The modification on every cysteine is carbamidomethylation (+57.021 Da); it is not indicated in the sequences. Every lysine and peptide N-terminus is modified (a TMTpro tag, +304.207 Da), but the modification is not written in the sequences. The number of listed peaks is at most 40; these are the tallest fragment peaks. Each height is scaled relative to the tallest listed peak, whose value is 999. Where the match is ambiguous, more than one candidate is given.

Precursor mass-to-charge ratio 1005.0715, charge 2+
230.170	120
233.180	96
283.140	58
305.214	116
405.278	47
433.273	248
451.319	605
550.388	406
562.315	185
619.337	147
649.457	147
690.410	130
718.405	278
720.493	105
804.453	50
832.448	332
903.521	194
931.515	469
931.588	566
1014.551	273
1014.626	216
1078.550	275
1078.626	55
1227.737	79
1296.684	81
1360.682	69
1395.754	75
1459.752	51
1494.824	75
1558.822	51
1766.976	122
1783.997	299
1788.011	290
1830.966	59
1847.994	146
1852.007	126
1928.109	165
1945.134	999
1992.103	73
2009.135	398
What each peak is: 451.319 is y1+, 550.388 is y2+, 649.457 is y3+, 720.493 is y4+, 931.588 is y6+, 1078.626 is y7+, 433.273 is b1+, 562.315 is b2+, 619.337 is b3+, 718.405 is b4+, 832.448 is b5+, 931.515 is b6+, 1078.550 is b7+, 1360.682 is b10+, 1459.752 is b11+, 1558.822 is b12+, 1014.626 is y7-CH4SO+, 1227.737 is y9-CH4SO+, 1014.551 is b7-CH4SO+, 1296.684 is b10-CH4SO+, 1395.754 is b11-CH4SO+, 1494.824 is b12-CH4SO+, 405.278 is a1+, 690.410 is a4+, 804.453 is a5+, 903.521 is a6+, 2009.135 is p+, 283.140 is int(PNA), 305.214 is intact tag
Ranked matches:
  QEGVNVM[Oxidation]PNAVVK (99%)
PTMs: oxidation on M7
Elemental formula: C75[13C]14H151N19[15N]4O26S
Intensity explained: 70%
Bonds covered: 11 of 12
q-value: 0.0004
Protein match: Apoptosis-inducing factor 1, mitochondrial (AIFM1, A0A9F2WLA6)
Species: Python bivittatus
Neutral mass: 2008.128 Da
Order not shown by the fragments: P8-N9

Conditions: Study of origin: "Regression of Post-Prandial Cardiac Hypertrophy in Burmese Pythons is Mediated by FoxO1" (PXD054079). Sample organism: Python bivittatus. The sample: material: heart ventricle tissue; mixed: pooled feeding timepoints (TMT multiplex). For digestion, trypsin was used. Note that the instrument was Q Exactive HF-X. Charge deconvolution was applied to those fragments whose charge was readable.